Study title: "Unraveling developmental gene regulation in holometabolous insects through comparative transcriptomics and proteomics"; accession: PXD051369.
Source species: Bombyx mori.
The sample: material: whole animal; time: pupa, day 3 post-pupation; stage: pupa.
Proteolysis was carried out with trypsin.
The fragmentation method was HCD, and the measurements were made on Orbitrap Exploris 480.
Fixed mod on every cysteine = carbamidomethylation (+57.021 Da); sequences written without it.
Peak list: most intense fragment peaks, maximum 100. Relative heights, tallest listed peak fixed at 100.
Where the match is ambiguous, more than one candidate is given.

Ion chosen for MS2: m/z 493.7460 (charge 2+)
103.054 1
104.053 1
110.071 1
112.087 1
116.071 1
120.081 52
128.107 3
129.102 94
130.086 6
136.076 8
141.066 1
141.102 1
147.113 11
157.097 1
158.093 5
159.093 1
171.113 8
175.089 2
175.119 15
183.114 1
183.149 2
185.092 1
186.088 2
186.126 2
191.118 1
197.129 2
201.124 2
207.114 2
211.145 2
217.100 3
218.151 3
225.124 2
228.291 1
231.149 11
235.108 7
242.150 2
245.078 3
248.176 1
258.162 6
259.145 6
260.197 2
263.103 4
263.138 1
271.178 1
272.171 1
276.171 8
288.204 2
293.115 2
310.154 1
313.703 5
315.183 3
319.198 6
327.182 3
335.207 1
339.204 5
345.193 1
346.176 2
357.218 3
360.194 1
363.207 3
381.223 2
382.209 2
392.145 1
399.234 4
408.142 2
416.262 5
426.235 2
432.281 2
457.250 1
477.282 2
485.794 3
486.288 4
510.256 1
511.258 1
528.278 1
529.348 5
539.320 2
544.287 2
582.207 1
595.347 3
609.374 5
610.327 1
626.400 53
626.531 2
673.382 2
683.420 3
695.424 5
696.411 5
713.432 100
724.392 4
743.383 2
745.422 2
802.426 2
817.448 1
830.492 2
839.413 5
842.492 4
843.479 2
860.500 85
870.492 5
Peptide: FDEYLTAK
How sure: 0.99
Cleavages seen: 7 of 7
Ions assigned: [(120.081, "imm. F"), (129.102, "y1-H2O"), (130.086, "y1-NH3"), (136.076, "imm. Y"), (147.113, "y1"), (201.124, "y2-NH3"), (218.151, "y2"), (235.108, "a2"), (263.103, "b2"), (319.198, "y3"), (392.145, "b3"), (432.281, "y4"), (595.347, "y5"), (724.392, "y6"), (839.413, "y7")]